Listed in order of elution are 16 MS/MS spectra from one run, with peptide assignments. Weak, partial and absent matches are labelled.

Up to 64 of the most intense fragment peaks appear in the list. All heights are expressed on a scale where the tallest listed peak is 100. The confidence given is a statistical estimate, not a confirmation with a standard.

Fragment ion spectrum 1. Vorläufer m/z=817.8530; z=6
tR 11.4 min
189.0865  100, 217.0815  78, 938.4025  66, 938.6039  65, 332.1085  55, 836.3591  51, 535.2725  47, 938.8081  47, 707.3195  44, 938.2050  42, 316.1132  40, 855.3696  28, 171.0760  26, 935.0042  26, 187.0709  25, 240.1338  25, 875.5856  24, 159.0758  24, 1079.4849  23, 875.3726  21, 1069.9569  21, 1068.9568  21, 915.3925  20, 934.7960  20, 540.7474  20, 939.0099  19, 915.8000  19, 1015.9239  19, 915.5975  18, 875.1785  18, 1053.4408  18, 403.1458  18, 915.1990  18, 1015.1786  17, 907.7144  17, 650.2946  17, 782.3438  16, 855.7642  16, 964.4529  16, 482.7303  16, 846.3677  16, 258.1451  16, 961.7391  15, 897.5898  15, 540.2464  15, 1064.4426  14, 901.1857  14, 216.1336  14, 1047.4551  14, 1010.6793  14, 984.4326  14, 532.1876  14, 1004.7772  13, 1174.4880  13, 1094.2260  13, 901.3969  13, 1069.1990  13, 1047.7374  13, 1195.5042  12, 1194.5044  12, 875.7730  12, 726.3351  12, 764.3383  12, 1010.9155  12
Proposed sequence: none found

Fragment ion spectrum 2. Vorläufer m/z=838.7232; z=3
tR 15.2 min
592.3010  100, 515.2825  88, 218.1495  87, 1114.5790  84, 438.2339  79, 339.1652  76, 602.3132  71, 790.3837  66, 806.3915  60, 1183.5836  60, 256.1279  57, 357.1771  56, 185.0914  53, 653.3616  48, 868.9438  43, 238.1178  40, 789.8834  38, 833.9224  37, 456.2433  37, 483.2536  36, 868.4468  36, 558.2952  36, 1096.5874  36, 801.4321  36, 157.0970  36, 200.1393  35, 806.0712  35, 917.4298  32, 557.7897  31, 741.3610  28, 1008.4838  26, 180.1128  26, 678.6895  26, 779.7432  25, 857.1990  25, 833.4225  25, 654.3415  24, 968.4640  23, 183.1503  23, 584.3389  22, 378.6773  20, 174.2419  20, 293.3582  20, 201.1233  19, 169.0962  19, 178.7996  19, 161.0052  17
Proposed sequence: not identified

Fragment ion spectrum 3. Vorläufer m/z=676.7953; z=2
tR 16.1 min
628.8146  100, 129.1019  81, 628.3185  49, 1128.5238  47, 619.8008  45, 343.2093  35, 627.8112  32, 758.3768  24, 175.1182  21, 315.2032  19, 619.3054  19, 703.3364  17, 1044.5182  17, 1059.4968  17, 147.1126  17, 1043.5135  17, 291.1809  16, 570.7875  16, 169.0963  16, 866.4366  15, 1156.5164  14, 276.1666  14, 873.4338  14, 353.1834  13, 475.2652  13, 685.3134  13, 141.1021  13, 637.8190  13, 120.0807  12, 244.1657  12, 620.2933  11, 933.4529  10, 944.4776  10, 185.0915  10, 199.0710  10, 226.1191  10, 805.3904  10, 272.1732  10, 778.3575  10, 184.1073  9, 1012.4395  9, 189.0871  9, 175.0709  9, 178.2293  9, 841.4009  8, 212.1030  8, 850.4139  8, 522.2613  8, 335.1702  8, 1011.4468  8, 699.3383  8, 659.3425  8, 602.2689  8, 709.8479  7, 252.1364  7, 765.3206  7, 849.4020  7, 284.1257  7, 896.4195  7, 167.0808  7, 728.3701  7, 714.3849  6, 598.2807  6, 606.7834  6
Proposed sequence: KPS[Phospho]SDSQPSSPR
ID confidence: 0.40
Alternative assignments: KPSS[Phospho]DSQPSSPR [0.35]
Positional isomers that this scan does not fully resolve.
Annotation (best match): 175.1182 -> y1 +R, 272.1732 -> y2 +P, 758.3768 -> y7, 896.4195 -> b9-H3PO4, 627.8112 -> prec-H3PO4++, 628.3185 -> prec-H3PO4++ iso1

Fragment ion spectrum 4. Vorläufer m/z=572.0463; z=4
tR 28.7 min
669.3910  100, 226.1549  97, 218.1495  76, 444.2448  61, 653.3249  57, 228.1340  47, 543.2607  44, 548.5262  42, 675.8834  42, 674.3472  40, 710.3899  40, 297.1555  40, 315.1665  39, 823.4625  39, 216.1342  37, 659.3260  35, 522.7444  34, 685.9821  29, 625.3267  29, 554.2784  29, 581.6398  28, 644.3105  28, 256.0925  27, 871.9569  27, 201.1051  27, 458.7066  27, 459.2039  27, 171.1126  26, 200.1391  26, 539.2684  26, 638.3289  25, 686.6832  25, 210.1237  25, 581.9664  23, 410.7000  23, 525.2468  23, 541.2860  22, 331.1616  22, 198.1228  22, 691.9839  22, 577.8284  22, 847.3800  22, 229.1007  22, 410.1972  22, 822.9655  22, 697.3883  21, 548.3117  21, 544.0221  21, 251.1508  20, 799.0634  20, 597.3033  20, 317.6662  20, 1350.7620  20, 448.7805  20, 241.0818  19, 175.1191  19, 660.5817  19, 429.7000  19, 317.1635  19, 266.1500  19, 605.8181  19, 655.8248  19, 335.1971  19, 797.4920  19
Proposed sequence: none found

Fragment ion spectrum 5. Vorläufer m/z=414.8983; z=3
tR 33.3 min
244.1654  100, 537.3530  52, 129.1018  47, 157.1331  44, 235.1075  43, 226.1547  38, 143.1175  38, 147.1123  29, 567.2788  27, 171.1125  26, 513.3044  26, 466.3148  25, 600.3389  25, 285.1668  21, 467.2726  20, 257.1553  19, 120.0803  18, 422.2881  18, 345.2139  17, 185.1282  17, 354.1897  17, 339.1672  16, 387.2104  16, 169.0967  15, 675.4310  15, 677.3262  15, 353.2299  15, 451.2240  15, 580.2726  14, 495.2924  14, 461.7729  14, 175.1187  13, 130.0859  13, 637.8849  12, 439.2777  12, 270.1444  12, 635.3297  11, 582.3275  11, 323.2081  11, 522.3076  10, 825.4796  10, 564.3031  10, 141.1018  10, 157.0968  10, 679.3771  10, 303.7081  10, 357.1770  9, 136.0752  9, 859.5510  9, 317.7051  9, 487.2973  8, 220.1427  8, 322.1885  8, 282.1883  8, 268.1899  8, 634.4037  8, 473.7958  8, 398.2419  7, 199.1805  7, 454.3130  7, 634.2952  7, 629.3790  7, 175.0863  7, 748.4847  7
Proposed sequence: not identified

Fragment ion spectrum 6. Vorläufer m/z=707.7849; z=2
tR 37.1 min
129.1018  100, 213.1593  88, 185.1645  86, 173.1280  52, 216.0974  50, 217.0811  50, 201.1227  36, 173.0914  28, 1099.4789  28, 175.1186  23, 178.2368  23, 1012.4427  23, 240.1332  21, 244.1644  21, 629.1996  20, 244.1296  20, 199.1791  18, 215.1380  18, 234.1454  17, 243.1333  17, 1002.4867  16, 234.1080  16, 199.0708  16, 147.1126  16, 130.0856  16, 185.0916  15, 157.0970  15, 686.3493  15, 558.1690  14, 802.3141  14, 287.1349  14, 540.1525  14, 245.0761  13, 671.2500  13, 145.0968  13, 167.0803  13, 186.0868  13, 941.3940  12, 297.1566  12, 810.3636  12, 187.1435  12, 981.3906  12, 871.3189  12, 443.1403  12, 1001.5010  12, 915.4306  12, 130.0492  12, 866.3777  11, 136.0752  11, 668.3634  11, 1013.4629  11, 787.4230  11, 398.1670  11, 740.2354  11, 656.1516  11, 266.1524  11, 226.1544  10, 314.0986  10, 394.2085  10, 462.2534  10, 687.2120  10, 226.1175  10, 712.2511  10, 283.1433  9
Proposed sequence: unknown

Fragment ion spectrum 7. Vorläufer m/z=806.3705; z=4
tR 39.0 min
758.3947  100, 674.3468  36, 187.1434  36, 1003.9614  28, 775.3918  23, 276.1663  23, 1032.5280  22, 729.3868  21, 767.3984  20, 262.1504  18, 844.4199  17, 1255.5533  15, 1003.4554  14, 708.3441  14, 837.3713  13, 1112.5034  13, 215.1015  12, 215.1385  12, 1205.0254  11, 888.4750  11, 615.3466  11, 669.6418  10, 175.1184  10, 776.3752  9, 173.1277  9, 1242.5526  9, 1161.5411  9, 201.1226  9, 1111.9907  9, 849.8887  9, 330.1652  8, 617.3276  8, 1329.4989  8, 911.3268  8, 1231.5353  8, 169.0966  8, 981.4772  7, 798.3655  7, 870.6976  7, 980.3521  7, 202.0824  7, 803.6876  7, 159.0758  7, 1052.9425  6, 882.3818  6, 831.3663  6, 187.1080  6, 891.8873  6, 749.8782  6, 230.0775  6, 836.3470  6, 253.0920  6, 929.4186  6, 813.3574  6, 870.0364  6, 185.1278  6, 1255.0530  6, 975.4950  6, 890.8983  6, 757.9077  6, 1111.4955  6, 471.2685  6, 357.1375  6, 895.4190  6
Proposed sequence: no peptide assigned

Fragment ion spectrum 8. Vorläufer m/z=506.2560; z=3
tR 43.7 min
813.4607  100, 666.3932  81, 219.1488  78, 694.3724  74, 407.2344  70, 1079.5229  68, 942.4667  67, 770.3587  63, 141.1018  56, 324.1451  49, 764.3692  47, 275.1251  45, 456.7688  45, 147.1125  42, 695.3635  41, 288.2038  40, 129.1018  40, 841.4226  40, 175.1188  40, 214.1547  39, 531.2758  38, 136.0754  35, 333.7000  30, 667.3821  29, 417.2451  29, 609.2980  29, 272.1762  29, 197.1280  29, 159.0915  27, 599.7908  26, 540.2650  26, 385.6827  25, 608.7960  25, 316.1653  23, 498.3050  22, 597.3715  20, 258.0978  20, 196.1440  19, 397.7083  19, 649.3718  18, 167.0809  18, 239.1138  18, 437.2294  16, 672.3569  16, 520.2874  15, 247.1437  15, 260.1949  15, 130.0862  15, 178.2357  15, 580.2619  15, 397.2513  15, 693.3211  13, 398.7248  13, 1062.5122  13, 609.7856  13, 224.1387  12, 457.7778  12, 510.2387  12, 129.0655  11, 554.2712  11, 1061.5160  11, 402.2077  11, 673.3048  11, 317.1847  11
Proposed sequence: none found

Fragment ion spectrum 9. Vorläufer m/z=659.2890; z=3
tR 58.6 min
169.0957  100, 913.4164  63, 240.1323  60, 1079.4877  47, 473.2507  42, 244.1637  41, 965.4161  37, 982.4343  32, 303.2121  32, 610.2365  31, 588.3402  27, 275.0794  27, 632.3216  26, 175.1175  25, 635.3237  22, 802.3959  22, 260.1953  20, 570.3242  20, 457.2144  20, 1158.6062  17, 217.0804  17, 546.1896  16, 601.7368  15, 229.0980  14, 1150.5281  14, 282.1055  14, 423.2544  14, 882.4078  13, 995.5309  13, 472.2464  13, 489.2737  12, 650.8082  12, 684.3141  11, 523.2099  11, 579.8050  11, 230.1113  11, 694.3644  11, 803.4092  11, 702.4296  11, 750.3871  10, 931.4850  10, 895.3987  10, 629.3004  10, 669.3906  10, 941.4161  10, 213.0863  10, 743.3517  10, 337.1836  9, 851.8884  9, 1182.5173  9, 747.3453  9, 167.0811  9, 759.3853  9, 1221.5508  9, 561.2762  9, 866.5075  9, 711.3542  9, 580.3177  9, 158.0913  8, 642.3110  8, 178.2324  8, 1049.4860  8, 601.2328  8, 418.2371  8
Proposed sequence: NC[Carbamidomethyl]SETQYES[Phospho]KVFYLK
ID confidence: 0.99
Alternative assignments: none
Annotation: 260.1953 -> y2 +LK, 423.2544 -> y3 +Y, 570.3242 -> y4 +F, 669.3906 -> y5 +V, 743.3517 -> y11++, 275.0794 -> b2 +NC[Carbamidomethyl], 866.5075 -> y7-H3PO4, 1158.6062 -> y9-H3PO4, 579.8050 -> y9-H3PO4++, 684.3141 -> y10-NH3++, 694.3644 -> y11-H3PO4++, 802.3959 -> y13-H3PO4++, 882.4078 -> y14-H3PO4++

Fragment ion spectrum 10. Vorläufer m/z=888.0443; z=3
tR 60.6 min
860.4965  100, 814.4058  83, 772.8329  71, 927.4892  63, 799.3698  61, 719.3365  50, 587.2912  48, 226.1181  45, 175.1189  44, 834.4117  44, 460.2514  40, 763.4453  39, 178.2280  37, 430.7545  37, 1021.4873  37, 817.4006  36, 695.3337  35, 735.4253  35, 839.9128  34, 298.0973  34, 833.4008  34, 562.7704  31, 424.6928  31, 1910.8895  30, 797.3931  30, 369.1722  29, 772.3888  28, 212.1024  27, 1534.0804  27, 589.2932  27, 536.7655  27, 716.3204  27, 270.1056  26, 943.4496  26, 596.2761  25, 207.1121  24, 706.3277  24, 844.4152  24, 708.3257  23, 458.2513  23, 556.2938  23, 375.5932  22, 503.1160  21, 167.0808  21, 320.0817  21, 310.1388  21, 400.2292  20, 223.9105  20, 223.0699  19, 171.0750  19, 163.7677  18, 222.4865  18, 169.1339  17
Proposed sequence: not identified

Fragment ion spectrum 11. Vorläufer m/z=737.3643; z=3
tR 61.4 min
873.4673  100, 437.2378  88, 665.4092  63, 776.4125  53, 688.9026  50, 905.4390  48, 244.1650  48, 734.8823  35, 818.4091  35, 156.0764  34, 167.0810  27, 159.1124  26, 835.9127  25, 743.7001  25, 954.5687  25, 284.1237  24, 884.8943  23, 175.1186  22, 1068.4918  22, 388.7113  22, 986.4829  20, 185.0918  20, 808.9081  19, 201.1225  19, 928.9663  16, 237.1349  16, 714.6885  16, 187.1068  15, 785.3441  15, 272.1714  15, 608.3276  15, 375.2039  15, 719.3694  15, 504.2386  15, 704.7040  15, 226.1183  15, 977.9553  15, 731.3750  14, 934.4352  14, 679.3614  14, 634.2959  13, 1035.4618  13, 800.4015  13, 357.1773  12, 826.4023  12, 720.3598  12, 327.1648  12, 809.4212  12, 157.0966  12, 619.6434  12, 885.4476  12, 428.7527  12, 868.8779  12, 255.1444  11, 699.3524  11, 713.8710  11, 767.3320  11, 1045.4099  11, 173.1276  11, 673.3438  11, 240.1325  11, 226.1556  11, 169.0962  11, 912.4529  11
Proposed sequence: unknown

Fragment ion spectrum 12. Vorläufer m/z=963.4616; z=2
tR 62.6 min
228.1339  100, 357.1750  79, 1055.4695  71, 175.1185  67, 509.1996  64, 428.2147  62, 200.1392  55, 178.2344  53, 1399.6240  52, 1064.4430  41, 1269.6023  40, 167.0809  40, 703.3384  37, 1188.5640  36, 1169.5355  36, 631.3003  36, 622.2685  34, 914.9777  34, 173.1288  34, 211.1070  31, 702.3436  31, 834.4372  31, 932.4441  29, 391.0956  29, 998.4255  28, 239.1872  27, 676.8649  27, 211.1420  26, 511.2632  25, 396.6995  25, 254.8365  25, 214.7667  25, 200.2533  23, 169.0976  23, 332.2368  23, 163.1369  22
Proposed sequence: unknown
Some peaks fit a peptide that may have been co-isolated: NLEAVETLGSTSTIC[Carbamidomethyl]SDK (2+), giving 228.1339 -> b2, 357.1750 -> b3, 428.2147 -> b4, 509.1996 -> y4, 1055.4695 -> y10, 1269.6023 -> y12

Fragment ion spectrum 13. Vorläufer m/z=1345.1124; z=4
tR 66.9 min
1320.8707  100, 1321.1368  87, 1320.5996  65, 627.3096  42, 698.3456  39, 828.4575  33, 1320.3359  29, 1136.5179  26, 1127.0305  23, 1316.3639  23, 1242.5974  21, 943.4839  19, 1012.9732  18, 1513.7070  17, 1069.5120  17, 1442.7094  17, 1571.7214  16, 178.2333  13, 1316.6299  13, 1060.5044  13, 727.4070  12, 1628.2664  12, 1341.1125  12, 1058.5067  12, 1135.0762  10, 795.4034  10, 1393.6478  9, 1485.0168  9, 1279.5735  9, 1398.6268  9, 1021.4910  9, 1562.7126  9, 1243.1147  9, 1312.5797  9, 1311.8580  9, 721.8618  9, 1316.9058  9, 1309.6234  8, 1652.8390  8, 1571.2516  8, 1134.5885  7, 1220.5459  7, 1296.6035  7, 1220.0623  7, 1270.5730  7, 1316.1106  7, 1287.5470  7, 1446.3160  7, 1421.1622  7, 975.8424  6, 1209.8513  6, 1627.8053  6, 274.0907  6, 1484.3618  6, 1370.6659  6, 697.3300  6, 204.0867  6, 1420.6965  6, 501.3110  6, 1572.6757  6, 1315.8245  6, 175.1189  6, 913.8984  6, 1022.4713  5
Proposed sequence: none found

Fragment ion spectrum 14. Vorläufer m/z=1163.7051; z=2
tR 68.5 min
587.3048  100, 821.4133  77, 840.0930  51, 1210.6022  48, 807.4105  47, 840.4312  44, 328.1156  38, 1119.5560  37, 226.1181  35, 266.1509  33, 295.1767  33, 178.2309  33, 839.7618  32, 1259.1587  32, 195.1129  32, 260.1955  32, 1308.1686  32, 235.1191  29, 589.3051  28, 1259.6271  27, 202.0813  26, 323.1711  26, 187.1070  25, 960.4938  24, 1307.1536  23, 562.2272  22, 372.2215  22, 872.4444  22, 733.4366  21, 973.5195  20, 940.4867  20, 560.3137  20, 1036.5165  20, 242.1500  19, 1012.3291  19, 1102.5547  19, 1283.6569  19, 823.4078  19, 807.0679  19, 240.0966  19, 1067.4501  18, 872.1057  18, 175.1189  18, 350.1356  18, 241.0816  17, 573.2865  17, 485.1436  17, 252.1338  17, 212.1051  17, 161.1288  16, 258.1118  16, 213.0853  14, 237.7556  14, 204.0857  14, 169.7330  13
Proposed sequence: no confident match

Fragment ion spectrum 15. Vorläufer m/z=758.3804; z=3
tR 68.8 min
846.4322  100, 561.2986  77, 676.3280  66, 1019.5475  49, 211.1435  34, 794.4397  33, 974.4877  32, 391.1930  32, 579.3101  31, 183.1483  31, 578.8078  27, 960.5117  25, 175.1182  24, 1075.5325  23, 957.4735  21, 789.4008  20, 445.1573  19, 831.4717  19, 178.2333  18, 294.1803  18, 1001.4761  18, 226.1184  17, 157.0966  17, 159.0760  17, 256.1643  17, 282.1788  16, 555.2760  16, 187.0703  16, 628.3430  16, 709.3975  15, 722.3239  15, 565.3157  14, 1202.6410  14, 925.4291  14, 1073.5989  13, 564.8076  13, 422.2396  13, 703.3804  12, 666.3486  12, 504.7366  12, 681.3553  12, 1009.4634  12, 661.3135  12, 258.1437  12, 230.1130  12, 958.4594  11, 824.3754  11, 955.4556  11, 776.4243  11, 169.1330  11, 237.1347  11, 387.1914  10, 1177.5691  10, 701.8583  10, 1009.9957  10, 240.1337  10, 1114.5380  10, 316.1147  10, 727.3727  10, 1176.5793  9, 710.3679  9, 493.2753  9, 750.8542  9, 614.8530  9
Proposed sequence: no peptide assigned
Some peaks fit a peptide that may have been co-isolated: DAEELEKWIQEK (2+), giving 187.0703 -> b2, 316.1147 -> b3, 445.1573 -> b4, 703.3804 -> y5, 831.4717 -> y6, 960.5117 -> y7, 1073.5989 -> y8, 1114.5380 -> b9, 1202.6410 -> y9

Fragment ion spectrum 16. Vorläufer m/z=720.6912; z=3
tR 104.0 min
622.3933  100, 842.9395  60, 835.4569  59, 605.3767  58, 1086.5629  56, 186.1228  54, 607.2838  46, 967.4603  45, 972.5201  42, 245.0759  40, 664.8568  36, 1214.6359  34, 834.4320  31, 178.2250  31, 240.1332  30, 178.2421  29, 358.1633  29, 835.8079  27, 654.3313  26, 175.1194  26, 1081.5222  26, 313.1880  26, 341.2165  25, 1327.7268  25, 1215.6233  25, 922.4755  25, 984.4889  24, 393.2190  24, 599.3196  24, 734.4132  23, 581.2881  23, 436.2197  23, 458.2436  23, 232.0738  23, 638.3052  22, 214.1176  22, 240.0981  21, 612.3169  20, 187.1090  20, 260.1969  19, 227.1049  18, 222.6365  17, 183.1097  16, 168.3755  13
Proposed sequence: no reliable match
Some peaks fit a peptide that may have been co-isolated: AC[Carbamidomethyl]VIHGTDLKDFTSEQIDEILQNHTEIVFAR (5+), giving 175.1194 -> y1, 232.0738 -> b2, 581.2881 -> b5, 605.3767 -> y5, 638.3052 -> b6, 967.4603 -> b9, 972.5201 -> y8, 1086.5629 -> y9, 1214.6359 -> y10

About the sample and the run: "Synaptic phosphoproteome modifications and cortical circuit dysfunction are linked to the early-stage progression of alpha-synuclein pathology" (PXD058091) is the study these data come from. The material is from Mus musculus. The sample: strain: C57; material: sensorimotor cortex homogenate; treatment: alpha-synuclein preformed fibrils; time: 3 months post-injection; extract: phosphopeptide enrichment (PolyMAC). The digest was prepared with trypsin. Fragmentation: HCD; instrument: Orbitrap Fusion Lumos.